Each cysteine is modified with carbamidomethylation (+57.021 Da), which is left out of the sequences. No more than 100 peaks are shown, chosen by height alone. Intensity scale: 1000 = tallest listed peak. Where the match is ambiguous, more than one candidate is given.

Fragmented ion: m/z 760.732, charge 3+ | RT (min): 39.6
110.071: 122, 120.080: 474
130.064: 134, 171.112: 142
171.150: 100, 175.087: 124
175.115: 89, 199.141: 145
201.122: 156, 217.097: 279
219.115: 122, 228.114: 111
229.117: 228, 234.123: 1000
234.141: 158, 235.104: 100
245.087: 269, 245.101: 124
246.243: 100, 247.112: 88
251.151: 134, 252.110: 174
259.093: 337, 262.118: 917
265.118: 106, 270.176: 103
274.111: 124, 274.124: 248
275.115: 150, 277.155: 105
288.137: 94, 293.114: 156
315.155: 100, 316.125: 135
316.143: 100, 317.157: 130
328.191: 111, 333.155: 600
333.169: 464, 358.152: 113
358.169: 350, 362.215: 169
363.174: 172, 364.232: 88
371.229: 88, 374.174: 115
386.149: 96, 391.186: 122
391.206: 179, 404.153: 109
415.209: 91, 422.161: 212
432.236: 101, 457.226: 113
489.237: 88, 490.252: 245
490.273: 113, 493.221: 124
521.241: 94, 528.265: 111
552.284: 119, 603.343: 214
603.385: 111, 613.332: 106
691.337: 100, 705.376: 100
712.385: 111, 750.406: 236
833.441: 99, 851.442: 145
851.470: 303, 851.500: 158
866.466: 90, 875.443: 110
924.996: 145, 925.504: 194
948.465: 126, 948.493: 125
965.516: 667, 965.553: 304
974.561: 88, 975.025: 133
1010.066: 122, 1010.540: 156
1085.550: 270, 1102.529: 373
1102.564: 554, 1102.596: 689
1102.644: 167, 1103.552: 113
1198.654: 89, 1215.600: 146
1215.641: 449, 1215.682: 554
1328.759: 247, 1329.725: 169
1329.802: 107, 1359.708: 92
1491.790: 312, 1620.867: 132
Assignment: NFAVVEEYLLHNTFLVSER (0.99)
Modifications: none; Molecular formula: C105H158N26O31; Intensity explained: 41%; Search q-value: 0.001; Neutral mass: 2279.174 Da; Order not fixed by the main ion series: N1-F2, S17-E18
Assigned peaks:
175.115 y1 +R
391.186 y3 +SE
490.252 y4 +V
603.343 y5 +L
750.406 y6 +F
851.470 y7 +T
965.516 y8 +N
1102.564 y9 +H
1215.641 y10 +L
1328.759 y11 +L
1491.790 y12 +Y
1620.867 y13 +E
875.443 y14^2 +E
924.996 y15^2 +V
262.118 b2 +NF
333.155 b3 +A
374.174 y3-NH3
833.441 y7-H2O
948.465 y8-NH3
1085.550 y9-NH3
316.125 b3-NH3
234.123 a2
364.232 LLH internal
457.226 VVEE internal
110.071 imm. H
120.080 imm. F
925.504 y15^2 isotope

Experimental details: The protease here was trypsin.